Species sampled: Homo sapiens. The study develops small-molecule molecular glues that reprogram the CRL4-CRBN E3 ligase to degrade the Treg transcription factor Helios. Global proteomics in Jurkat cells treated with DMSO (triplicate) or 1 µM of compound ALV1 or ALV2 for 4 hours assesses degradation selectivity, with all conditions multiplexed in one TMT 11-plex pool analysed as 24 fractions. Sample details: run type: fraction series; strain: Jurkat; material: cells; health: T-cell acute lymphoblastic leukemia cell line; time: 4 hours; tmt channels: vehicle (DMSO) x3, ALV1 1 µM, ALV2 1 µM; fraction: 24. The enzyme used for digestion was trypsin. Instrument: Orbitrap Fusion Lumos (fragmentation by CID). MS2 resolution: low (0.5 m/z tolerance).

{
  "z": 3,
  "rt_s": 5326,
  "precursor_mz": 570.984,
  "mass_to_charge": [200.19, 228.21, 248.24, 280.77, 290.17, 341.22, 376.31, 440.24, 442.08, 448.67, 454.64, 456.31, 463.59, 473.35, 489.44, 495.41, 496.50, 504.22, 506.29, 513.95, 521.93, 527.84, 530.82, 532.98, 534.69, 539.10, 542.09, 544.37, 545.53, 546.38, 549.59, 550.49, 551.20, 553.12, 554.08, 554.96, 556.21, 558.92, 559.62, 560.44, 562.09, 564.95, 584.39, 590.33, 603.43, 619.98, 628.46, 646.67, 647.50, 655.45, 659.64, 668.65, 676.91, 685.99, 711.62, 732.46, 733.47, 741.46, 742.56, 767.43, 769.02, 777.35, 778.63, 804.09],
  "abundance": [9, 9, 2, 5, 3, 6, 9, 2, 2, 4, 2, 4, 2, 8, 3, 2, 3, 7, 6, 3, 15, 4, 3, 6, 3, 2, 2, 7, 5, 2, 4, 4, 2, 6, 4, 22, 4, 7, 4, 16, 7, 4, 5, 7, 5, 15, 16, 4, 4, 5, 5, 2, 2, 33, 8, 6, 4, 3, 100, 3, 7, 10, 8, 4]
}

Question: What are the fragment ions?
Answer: y1 +K[TMT6plex] 376.31 | y3 +PS 560.44 | y4 +S 647.50 | y8^2 554.96 | y9^2 +F 628.46 | y10^2 +D 685.99 | y11^2 +L 742.56 | b2 +NI 228.21 | b3 +L 341.22 | b4 +D 456.31 | b5 +F 603.43 | a2 200.19

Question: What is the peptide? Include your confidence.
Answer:
1. NILDFPQHVSPSK[TMT6plex] (99%)

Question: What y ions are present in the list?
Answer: y1, y3, y4, y8, y9, y10 and y11.